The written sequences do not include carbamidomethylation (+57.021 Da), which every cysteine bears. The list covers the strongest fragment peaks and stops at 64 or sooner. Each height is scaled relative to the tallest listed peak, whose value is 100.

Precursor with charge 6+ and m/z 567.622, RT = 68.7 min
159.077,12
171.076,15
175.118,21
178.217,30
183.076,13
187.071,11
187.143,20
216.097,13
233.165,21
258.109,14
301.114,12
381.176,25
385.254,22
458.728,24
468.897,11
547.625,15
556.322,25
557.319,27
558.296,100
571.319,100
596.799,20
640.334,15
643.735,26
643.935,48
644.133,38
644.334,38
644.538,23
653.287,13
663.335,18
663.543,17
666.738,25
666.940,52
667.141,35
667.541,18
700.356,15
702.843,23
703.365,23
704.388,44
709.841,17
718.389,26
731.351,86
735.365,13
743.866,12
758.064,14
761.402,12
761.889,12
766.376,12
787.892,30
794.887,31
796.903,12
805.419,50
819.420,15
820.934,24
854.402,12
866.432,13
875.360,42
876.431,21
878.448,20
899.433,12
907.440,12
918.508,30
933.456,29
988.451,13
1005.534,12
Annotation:
175.118: y1 +R
458.728: y7^2
596.799: y9^2 +YI
702.843: y11^2 +PD
468.897: y11^3
731.351: y12^2 +G
787.892: y13^2 +I
758.064: y19^3
187.071: b2 +AD
796.903: b14^2
159.077: a2
Possible identities:
  ADFREPNAEVPRPIPHIGPDYIPTEEERR - probable
PTMs: none | Cleavages seen: 9 of 28 | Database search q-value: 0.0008 | Source protein: OCIA domain-containing protein 1 (OCIAD1, Q9NX40) | Position in protein: 5-33 | Taxon: Homo sapiens | Order not fixed by the main ion series: A1-D2, F3-V10, P11-I14, P15-H16, P19-D20, Y21-I22, P23-R28

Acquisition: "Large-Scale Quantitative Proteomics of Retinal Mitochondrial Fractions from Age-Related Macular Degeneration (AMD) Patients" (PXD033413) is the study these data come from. Material from Homo sapiens was analysed. The sample: material: retinal pigment epithelium, organelle-enriched fraction; clinical group: no AMD (Minnesota Grading System stage 1). The enzyme used for digestion was trypsin. For these measurements the instrument was Orbitrap Fusion Lumos.